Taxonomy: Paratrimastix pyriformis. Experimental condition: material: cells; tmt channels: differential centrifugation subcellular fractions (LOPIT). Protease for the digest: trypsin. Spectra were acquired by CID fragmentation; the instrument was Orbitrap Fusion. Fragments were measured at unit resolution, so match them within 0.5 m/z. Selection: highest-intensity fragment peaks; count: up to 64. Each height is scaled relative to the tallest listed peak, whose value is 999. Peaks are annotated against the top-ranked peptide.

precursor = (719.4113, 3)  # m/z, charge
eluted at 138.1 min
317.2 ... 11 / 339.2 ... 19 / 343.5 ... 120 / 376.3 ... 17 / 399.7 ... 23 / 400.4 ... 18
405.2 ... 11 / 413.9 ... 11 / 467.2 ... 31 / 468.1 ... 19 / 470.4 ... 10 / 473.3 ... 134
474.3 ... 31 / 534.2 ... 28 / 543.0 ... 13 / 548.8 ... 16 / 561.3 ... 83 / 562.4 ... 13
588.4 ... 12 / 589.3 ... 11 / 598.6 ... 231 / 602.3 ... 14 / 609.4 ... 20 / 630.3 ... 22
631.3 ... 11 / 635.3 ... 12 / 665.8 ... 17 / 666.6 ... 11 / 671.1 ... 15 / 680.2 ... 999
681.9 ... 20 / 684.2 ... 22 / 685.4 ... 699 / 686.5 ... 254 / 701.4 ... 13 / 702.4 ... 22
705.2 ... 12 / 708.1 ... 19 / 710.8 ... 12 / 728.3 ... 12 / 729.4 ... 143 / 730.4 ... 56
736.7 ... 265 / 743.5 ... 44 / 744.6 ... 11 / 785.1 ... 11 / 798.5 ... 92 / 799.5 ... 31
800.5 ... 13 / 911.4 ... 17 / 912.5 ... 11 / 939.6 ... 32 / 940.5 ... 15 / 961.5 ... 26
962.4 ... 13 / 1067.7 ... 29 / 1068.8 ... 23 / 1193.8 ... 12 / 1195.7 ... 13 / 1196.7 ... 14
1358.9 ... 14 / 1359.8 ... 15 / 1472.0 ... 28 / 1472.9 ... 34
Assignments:
473.3 → y2
685.4 → y4
343.5 → y4^2+
798.5 → y5
399.7 → y5^2+
961.5 → y6
609.4 → y8^2+
561.3 → b3
729.4 → b5
939.6 → b7
1067.7 → b8
534.2 → b8^2+
1195.7 → b9
598.6 → b9^2+
680.2 → b10^2+
1472.0 → b11
736.7 → b11^2+
474.3 → y2 isotope
562.4 → b3 isotope
686.5 → y4 isotope
730.4 → b5 isotope
799.5 → y5 isotope
940.5 → b7 isotope
962.4 → y6 isotope
1068.8 → b8 isotope
Suggested sequence: [TMT6plex]-SPFPAPLQQYLPDPK[TMT6plex] [confident, 99%]
Mods: a TMT 6/10/11-plex tag on the N-terminus and a TMT 6/10/11-plex tag on K15
Elemental formula: C97[13C]8H160N20[15N]2O26
Theoretical neutral mass: 2155.2083 Da
Precursor error: +1.7 ppm
Protein's organism: Paratrimastix pyriformis
Measured neutral mass: 2155.212 Da
Residues whose order the peaks leave open: S1-F3, P4-A5, P6-L7, P12-D13, P14-K15